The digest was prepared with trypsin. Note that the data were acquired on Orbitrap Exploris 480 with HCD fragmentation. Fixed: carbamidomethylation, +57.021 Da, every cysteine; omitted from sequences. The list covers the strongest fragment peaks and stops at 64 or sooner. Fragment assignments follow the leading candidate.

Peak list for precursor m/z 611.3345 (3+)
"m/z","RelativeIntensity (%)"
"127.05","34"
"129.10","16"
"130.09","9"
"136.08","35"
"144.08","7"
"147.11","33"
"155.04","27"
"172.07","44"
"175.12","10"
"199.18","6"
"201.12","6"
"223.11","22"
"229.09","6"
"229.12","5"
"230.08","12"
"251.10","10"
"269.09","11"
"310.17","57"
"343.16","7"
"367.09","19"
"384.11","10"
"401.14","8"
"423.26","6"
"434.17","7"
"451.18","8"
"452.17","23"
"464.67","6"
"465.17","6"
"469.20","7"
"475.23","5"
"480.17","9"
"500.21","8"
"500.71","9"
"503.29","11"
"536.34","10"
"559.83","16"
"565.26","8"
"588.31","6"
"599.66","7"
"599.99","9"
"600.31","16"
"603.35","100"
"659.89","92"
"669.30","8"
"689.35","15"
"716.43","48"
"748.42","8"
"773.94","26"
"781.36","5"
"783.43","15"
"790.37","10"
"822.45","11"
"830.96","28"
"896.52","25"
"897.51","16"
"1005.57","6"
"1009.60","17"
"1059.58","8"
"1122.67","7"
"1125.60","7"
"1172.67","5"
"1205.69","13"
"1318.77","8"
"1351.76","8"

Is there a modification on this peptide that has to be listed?
None.

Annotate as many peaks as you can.
147.11 y1 +K, 310.17 y2 +Y, 423.26 y3 +I, 536.34 y4 +I, 748.42 y6 +PD, 1005.57 y8 +TR, 503.29 y8^2+, 559.83 y9^2+ +I, 1205.69 y10 +S, 603.35 y10^2+, 1318.77 y11 +L, 659.89 y11^2+, 716.43 y12^2+ +L, 773.94 y13^2+ +D, 830.96 y14^2+ +N, 172.07 b2 +GN, 401.14 b4 +ND, 129.10 y1-H2O, 130.09 y1-NH3, 822.45 y14-NH3^2+, 155.04 b2-NH3, 269.09 b3-NH3, 384.11 b4-NH3, 144.08 a2, 201.12 internal LS, 229.09 internal NN, 229.12 internal DL, 230.08 internal ND, 343.16 internal NDL, 136.08 Imm-Y

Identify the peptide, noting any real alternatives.
GNNDLLSITRPDIIYK - 99%

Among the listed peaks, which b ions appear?
b2 and b4.

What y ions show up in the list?
y1, y2, y3, y4, y6, y8, y9, y10, y11, y12, y13 and y14.

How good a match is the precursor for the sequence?
Calculated m/z 611.3353 implies an error of -1.2 ppm.